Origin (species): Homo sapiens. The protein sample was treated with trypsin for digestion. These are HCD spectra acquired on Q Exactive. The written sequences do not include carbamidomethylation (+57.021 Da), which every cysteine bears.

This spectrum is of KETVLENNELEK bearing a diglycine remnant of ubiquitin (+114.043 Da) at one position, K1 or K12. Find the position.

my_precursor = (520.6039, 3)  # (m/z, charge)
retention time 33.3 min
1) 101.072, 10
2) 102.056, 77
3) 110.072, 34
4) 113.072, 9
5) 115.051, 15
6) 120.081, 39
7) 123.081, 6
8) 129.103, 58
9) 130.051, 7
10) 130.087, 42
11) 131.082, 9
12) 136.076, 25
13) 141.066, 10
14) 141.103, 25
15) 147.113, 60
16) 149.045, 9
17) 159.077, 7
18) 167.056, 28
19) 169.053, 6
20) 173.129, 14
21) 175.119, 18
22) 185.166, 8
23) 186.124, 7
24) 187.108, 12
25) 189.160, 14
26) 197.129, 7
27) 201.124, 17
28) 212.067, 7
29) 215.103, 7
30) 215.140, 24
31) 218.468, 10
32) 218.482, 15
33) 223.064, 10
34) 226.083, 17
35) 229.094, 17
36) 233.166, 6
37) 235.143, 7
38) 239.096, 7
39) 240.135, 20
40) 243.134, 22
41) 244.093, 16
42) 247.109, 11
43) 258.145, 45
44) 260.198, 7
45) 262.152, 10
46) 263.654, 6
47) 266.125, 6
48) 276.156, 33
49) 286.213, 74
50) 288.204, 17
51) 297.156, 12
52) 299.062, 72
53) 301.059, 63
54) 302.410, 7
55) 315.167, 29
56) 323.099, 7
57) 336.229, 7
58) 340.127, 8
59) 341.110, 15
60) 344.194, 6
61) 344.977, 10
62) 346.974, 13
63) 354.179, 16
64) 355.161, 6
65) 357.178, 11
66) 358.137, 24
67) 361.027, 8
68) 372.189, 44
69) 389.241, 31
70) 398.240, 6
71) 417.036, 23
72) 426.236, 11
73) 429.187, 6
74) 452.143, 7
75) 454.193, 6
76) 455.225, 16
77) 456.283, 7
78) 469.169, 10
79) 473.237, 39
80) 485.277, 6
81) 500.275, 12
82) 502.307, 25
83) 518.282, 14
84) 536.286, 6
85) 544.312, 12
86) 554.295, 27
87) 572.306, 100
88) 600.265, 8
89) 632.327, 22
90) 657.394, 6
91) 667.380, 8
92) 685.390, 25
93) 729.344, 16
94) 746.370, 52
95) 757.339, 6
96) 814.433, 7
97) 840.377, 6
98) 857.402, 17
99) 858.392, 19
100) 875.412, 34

On the basis of y1 at 147.113, b3 at 473.237 and b4 at 572.306, the site that fits is K1, not K12. K1 carries the modification: K(gg)ETVLENNELEK.

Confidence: 99%
Peak labels: immonium E = 102.056; y1-H2O = 129.103; y1-NH3 = 130.087; y1 = 147.113; y2-H2O = 258.145; y2 = 276.156; internal-ENN-H2O = 340.127; a2 = 344.194; b2-H2O = 354.179; b2-NH3 = 355.161; internal-LEN = 357.178; internal-ENN = 358.137; b2 = 372.189; y3 = 389.241; b3-H2O = 455.225; b3 = 473.237; y4-H2O = 500.275; y4 = 518.282; a4 = 544.312; b4-H2O = 554.295; b4 = 572.306; y5 = 632.327; a5 = 657.394; b5-H2O = 667.380; b5 = 685.390; y6-NH3 = 729.344; y6 = 746.370; b6 = 814.433; y7-H2O = 857.402; y7-NH3 = 858.392; y7 = 875.412